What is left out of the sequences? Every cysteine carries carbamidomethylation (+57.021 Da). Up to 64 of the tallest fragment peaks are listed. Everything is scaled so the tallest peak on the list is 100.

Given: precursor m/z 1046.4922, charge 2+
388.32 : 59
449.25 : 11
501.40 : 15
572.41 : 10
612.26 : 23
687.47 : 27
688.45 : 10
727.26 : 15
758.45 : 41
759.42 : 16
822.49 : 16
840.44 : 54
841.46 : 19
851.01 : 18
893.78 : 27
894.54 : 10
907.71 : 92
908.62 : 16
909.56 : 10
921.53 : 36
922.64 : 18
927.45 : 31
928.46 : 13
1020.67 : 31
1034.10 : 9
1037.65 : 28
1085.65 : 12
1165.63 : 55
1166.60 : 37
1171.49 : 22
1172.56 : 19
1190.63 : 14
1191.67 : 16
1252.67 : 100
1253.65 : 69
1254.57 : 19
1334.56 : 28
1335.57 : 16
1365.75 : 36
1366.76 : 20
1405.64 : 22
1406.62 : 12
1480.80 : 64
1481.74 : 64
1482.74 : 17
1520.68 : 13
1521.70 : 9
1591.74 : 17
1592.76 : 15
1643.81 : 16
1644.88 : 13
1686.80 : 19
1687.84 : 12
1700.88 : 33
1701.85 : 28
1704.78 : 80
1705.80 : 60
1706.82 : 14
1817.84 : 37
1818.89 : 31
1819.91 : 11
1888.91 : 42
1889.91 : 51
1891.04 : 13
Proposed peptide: DYLGYDLSDEYADAILAGK, probability 0.99
Mods: none
Monoisotopic mass: 2090.9684 Da
Mass error: +0.7 ppm
Matched intensity: 88%
Bond coverage: 15 of 18
Neutral mass: 2090.970 Da
Peak annotations: y12 = 1252.67, y17++ = 907.71, b15 = 1704.78, y12 isotope = 1253.65, y14 isotope = 1481.74, y14 = 1480.80, b15 isotope = 1705.80, y4 = 388.32, y11 = 1165.63, b7 = 840.44, b17 isotope = 1889.91, b17 = 1888.91, y8 = 758.45, y11 isotope = 1166.60, b16 = 1817.84, y13 = 1365.75, y9 = 921.53, y16 = 1700.88, b16 isotope = 1818.89, b8 = 927.45, y16 isotope = 1701.85, prec-H2O++ = 1037.65, b11 = 1334.56, y7 = 687.47, b5 = 612.26, b10 = 1171.49, b12 = 1405.64, y13 isotope = 1366.76, b15-H2O = 1686.80, b7 isotope = 841.46, b10 isotope = 1172.56, y16++ = 851.01, y9 isotope = 922.64, b14 = 1591.74, y8 isotope = 759.42, b11 isotope = 1335.57, b7-H2O or y15++ = 822.49, y15 = 1643.81, y5 = 501.40, b6 = 727.26, b14 isotope = 1592.76, b8 isotope = 928.46, y15 isotope = 1644.88, b13 = 1520.68, b15-H2O isotope = 1687.84, b12 isotope = 1406.62, b4 = 449.25, y6 = 572.41, y7 isotope = 688.45, b13 isotope = 1521.70

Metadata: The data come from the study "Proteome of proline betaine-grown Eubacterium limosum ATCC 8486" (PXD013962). The sample comes from Eubacterium limosum. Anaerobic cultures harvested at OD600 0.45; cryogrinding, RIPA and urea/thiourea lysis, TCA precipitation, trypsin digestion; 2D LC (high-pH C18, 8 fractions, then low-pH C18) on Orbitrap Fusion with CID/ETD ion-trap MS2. Experimental condition: strain: ATCC 8486; material: cells; medium: defined medium with 50 mM proline betaine; treatment: growth substrate proline betaine. Cleavage enzyme: trypsin. What were the spectra measured on? Orbitrap Fusion. Fragments were measured at unit resolution, so match them within 0.5 m/z.